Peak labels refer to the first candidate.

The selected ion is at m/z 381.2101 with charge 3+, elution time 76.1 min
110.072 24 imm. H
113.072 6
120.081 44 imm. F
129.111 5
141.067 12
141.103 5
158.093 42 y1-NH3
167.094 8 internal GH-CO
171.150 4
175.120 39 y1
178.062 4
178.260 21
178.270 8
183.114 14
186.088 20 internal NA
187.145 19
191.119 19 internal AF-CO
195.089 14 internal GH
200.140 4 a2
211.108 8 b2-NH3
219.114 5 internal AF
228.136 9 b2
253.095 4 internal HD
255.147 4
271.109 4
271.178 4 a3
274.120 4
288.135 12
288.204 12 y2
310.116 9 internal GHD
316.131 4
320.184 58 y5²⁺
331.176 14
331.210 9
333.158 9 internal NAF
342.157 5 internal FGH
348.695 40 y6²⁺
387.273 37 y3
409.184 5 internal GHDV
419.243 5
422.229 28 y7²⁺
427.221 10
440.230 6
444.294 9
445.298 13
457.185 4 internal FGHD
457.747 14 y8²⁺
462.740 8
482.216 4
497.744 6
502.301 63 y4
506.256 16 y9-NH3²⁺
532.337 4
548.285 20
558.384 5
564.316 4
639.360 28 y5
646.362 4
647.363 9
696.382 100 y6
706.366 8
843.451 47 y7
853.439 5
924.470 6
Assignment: INAFGHDVLR
Conf.: 99%
Mods: none; Elemental formula: C51H80N16O14; Share of listed intensity explained: 72%; Protein match: L-ribulokinase protein (rtlK, Q2K6L9); Position in protein: 131-140

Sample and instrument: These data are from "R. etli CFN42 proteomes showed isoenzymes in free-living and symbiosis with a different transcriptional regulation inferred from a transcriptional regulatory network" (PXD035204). The analysed material came from Rhizobium etli CFN 42. Peptides were generated by digestion with trypsin. Acquisition details: instrument LTQ, fragmentation HCD.